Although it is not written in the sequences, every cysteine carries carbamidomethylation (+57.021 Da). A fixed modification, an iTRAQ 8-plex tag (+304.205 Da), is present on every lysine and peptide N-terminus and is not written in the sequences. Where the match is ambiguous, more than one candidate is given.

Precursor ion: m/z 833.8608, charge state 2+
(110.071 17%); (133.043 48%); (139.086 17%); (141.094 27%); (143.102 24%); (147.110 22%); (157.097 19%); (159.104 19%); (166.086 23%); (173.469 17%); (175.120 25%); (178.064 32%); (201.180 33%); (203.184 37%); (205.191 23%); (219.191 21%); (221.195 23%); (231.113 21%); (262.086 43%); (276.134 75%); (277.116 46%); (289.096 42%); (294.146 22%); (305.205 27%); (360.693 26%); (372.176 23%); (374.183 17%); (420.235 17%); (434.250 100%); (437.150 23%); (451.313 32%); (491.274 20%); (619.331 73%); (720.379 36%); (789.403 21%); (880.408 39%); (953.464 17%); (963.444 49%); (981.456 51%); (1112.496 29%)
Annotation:
ion	m/z
C(cam) immonium	133.043
y1	166.086
TC internal	262.086
y2-H2O	276.134
y2-NH3	277.116
CQ internal	289.096
y2	294.146
b1	434.250
y3-NH3	437.150
b2	491.274
b3	619.331
b4	720.379
b5	880.408
a6	953.464
b6-H2O	963.444
b6	981.456
b7	1112.496
Peptide matches:
1) EGQTCTMTCQF (0.99)
Modified residues: only the fixed ones; Chemical formula: C60[13C]7H107N18[15N]O24S3; Theoretical neutral mass: 1665.7104 Da; Explained intensity: 58%; Bond coverage: 9 of 10; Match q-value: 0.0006; From protein: Titin (A0A480SN35); Residues: 4225-4235; Taxon: Sus scrofa; Neutral mass: 1665.707 Da; Peptide ends: one end was not made by the enzyme; Order taken from the database: T8-C9

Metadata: Taxon: Sus scrofa domesticus. Proteins were digested with trypsin. Acquired on Orbitrap Fusion with HCD.